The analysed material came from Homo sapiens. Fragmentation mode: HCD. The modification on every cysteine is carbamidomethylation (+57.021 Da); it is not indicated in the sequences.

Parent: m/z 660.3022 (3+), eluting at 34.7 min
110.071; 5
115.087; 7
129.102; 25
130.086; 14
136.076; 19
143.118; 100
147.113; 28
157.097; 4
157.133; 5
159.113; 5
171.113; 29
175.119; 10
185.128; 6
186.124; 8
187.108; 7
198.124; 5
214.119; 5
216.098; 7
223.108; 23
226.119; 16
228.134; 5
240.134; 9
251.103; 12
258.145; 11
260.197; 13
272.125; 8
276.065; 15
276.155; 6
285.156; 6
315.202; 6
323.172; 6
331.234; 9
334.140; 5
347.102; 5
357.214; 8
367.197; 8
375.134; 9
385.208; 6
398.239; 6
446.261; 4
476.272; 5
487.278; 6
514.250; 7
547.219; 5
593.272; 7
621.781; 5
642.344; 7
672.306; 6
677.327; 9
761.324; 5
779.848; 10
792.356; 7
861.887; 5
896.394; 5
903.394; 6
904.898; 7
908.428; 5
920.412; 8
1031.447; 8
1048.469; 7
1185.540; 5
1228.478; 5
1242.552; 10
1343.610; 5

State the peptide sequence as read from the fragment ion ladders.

Precursor m/z 660.3022, charge 3+, neutral mass 1977.885 Da.

For the y series, read from the C-terminus and start from water plus a proton (19.018):
y1 147.113: +128.095 = K
y2 260.197: +113.084 = L/I
y3 331.234: +71.037 = A
y4 446.261: +115.027 = D
y6 677.327: +231.066 = tentatively A + C(+57.02), order unknown
y7 792.356: +115.029 = D
y8 920.412: +128.056 = Q
y9 1048.469: +128.057 = Q
y10 1185.540: +137.071 = H
y11 1242.552: +57.012 = G
y12 1343.610: +101.058 = T
Subtracting the last y ion from MH+: 635.28 = an unread stretch

Reading from the N-terminal end, the b series starts at a proton (1.007):
b2 171.113: +170.106 = tentatively A + V, or G + L/I, order unknown
b3 258.145: +87.032 = S

From b 258.145, y 1343.610 and the neutral mass: 378.14 = an unread stretch

From these steps alone: <gap 170.106>S<gap 378.14>TGHQQD<gap 231.066>DALK. Each L may be isoleucine.

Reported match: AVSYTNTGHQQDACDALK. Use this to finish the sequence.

170.106: AV, 170.106 by calculation
378.14: YTN, 378.154 by calculation
231.066: AC(+57.02), 231.068 by calculation
Total: 1977.885 Da calculated, 1977.885 Da from the precursor.

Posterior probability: 99%
Peak identities:
y1 147.113
y2 260.197
y3 331.234
y4 446.261
y6 677.327
y7 792.356
y8 920.412
y9 1048.469
y10 1185.540
y10^2+ 593.272
y11 1242.552
y11^2+ 621.781
y12 1343.610
y12^2+ 672.306
y14^2+ 779.848
y16^2+ 904.898
b2 171.113
b3 258.145
y1-18 129.102
y1-17 130.086
y8-17 903.394
y9-17 1031.447
y16-17^2+ 896.394
b3-18 240.134
a2 143.118
internal AL-28 157.133
internal VS-28 159.113
internal AL 185.128
internal VS 187.108
internal TN 216.098
internal SY-28 223.108
internal SY 251.103
internal CD 276.065
internal DAC 347.102
imm. H 110.071
imm. Y 136.076